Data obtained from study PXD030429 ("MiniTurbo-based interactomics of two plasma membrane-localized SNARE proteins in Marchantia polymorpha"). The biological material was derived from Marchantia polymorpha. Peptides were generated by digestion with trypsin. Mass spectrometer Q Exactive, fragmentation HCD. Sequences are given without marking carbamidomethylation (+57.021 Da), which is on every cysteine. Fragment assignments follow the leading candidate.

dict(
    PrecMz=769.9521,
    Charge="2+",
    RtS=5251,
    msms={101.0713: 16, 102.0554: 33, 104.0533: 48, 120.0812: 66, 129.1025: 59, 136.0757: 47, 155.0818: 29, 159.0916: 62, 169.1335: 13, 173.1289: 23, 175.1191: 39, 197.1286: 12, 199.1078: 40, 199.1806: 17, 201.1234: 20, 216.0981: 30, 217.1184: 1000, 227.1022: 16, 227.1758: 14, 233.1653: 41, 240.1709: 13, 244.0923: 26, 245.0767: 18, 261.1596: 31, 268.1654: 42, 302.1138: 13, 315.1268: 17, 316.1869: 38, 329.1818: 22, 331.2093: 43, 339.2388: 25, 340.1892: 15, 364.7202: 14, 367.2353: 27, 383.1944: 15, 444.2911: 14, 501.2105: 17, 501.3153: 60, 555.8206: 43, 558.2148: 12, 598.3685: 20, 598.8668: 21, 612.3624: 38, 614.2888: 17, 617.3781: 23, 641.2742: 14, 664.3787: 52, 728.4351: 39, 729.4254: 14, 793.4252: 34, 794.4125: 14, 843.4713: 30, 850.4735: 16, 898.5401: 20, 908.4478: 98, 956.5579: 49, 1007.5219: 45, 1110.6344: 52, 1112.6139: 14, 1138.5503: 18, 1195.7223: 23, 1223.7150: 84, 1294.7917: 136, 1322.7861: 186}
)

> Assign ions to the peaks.
y2	217.1184
b12	1322.7861
a12	1294.7917
b11	1223.7150
imm(F)	120.0812
b10	1110.6344
b8	956.5579
b10(2+)	555.8206
internal LPG	268.1654
a2	233.1653
y2-18	199.1078
y3	316.1869
b11(2+)	612.3624
y1-18	102.0554
b2	261.1596
b7	843.4713
internal PG	155.0818
internal PGLV	367.2353
internal LS-28	173.1289
a11	1195.7223
b5	617.3781
internal LS	201.1234
internal PE	227.1022
internal PEL	340.1892
internal VP-28	169.1335
internal VP	197.1286

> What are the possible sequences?
LFLSRPELPGLVPT (prob. 99%)
Probably mixed in: GAWDAINAENEMVDEYGIGVR (3+, m/z 770.36): y1 175.1191, y3 331.2093, y4 444.2911, b5 501.2105, y5 501.3153, y6 664.3787, y7 793.4252, y8 908.4478, y9 1007.5219, y10 1138.5503